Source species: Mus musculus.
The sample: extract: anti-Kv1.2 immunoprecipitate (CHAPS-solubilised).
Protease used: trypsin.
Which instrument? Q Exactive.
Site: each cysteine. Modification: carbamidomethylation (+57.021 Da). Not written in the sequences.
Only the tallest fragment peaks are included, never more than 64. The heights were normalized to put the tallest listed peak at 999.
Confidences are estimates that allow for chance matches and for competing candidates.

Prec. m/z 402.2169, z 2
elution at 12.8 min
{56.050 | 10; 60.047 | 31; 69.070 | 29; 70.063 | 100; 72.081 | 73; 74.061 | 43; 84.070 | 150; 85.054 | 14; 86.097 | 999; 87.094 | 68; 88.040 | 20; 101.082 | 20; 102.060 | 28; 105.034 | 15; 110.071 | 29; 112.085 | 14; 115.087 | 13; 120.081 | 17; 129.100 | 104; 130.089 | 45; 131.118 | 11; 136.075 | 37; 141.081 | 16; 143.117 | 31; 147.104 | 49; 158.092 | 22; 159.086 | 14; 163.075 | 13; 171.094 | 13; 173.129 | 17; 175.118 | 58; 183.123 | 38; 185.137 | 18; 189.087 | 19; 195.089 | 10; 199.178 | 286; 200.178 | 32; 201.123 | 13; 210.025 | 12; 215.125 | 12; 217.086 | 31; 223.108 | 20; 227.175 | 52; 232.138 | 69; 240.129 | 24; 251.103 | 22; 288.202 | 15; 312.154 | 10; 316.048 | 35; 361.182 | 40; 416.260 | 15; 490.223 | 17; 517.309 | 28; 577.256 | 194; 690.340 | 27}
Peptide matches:
* ILSEEGR, 0.99
Mods: none
Molecular formula: C33H58N10O13
Error: +1.0 ppm
Cleavages seen: 6 of 6
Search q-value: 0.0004
Protein's organism: Mus musculus
Neutral mass: 802.419 Da
Order taken from the database: none
Ions assigned: imm L/I = 86.097 | a2 = 199.178 | y5 = 577.256 | y2 = 232.138 | y1 = 175.118 | b2 = 227.175 | y3 = 361.182 | y6 = 690.340 | y1-NH3 = 158.092 | y4 = 490.223 | int LS-CO = 173.129 | int LS = 201.123